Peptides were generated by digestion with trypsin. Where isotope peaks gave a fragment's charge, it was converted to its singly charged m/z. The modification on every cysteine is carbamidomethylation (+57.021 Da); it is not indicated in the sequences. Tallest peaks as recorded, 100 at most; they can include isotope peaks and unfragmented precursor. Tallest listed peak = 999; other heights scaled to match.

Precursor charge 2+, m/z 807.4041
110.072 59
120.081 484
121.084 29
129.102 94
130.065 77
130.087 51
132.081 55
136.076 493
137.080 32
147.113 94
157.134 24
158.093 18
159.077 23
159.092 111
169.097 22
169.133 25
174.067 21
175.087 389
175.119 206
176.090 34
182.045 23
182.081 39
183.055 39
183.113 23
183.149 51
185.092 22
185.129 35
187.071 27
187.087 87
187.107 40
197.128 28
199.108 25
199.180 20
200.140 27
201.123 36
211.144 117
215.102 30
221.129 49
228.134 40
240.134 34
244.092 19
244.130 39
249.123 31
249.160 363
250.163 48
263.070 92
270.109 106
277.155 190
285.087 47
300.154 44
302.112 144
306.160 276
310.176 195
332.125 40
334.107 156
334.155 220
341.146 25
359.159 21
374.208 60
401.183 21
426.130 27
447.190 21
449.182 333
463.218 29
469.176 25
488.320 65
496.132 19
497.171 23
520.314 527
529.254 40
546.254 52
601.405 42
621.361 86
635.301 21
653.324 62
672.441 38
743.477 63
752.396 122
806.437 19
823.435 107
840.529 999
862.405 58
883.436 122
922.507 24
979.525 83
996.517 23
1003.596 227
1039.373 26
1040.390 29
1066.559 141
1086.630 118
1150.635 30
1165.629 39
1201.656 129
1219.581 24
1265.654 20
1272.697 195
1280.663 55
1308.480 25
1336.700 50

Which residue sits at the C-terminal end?
K, lysine.

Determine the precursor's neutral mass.
1612.794 Da, where the mass equals 2 times (m/z − 1.00728).

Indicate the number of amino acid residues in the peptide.
14 residues.

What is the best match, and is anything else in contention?
FWDVSGVAMTPLYK
Probability: 0.99

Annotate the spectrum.
y4+: 520.314
immonium Y: 136.076
immonium F: 120.081
b3+: 449.182
a2+: 306.160
b2+: 334.155
y2+: 310.176
y10+: 1066.559
y6+: 752.396
immonium W: 159.092
y7+: 823.435
y1+: 147.113
y1-H2O+: 129.102
y5+: 621.361
y9+: 979.525
int PLY: 374.208
b8+: 862.405
y12+: 1280.663
y1-NH3+: 130.087
int GVA: 228.134
y11+: 1165.629
int VSG: 244.130
immonium Y iso1: 137.080
immonium F iso1: 121.084
y8+: 922.507
int DVSG: 359.159
int WDV: 401.183

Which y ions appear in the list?
y1, y2, y4, y5, y6, y7, y8, y9, y10, y11 and y12.

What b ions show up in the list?
b2, b3 and b8.

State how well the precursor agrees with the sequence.
-1.4 ppm, based on a calculated m/z of 807.4053.

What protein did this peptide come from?
SFRICE_005606 (SFRICE_005606, A0A2H1VVV8, Spodoptera frugiperda), residues 372 to 385 (shared; other genes: 2).